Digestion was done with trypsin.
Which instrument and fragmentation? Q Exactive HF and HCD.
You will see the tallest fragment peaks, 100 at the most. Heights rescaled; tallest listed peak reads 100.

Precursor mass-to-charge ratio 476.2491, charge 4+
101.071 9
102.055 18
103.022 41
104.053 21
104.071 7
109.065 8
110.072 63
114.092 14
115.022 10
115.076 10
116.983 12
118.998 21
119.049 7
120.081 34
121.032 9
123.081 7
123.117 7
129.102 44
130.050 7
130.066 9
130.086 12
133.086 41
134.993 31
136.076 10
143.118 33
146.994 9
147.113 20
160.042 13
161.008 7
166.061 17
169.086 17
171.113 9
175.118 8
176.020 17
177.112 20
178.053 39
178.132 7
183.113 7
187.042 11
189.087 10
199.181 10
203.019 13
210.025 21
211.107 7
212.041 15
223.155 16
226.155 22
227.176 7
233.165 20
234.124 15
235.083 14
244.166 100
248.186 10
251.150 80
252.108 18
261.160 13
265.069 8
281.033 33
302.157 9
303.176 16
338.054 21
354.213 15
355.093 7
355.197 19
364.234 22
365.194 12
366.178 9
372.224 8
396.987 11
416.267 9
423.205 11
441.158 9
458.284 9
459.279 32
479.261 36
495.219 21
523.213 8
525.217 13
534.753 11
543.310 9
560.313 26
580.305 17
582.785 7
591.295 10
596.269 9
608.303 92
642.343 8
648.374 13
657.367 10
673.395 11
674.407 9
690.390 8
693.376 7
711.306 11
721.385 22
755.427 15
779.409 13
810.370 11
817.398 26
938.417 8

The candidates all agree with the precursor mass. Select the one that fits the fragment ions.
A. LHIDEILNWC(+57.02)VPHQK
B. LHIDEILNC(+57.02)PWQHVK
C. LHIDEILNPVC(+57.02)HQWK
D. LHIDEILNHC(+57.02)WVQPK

Answer D: LHIDEILNHC(+57.02)WVQPK. Series b and y, matched ions: 8 for A, 8 for B, 8 for C and 12 for D.

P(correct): 0.99
What each peak is: 101.071 = immonium Q, 102.055 = immonium E, 110.072 = immonium H, 129.102 = y1-H2O, 130.086 = y1-NH3, 147.113 = y1, 223.155 = a2, 226.155 = y2-H2O, 244.166 = y2, 251.150 = b2, 354.213 = y3-H2O, 355.197 = y3-NH3, 364.234 = b3, 365.194 = internal-LNH, 366.178 = internal-HID, 372.224 = y3, 479.261 = b4, 495.219 = internal-HIDE, 534.753 = y8++, 580.305 = a5, 582.785 = y9-NH3++, 591.295 = y9++, 608.303 = b5, 657.367 = y5, 721.385 = b6, 817.398 = y6